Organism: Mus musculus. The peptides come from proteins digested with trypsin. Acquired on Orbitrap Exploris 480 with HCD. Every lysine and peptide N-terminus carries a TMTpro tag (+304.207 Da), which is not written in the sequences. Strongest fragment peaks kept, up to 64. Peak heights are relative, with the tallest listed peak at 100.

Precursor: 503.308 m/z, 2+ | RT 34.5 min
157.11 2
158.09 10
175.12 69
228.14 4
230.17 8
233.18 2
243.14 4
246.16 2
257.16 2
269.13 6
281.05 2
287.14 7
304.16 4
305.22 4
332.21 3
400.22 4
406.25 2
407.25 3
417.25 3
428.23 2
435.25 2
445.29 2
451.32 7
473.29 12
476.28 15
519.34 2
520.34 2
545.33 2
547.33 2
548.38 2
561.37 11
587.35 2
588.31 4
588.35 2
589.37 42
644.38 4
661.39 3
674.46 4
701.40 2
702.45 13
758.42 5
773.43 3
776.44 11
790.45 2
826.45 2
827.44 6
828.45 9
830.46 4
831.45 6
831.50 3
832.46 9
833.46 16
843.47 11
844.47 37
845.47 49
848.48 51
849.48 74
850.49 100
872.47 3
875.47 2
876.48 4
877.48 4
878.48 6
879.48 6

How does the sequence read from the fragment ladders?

Precursor m/z = 503.308, charge = 2+, neutral mass = 1004.601 Da.

y series, C-terminal end first, starting from the mass of water plus a proton (19.018):
y1 175.12: +156.10 = R
y2 304.16: +129.04 = E
y3 417.25: +113.09 = L/I
y5 587.35: +170.10 = a gap that fits A + V, or G + L/I (order open)
y6 644.38: +57.03 = G
End of the y ladder to MH+: 361.23 = G with the terminal +304.21

b-ion ladder, read starting at the N-terminus, from a single proton (1.007):
b(n) 476.28: +475.27 = a gap that fits G + N, after taking off the terminal +304.21 (order open)
b(n) 589.37: +113.09 = L/I
b(n) 702.45: +113.08 = L/I
b(n) 831.50: +129.05 = E
Between the last b ion and the whole peptide (MH+ - H2O): 156.10 = R

Between the cleavages of b 476.28 and y 587.35, by the precursor mass: 57.01 = G

Spectrum assigned to GGGLIER (calc. 1004.594 Da). The steps do not tell L from I, so the letters chosen there are not shown by the ladders.

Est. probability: 99%
Peak annotations: 157.11 y1-H2O | 158.09 y1-NH3 | 175.12 y1 | 228.14 int. GGL | 287.14 y2-NH3 | 304.16 y2 | 305.22 tag ion | 400.22 y3-NH3 | 417.25 y3 | 476.28 b3 | 561.37 a4 | 587.35 y5 | 589.37 b4 | 644.38 y6 | 674.46 a5 | 702.45 b5 | 831.50 b6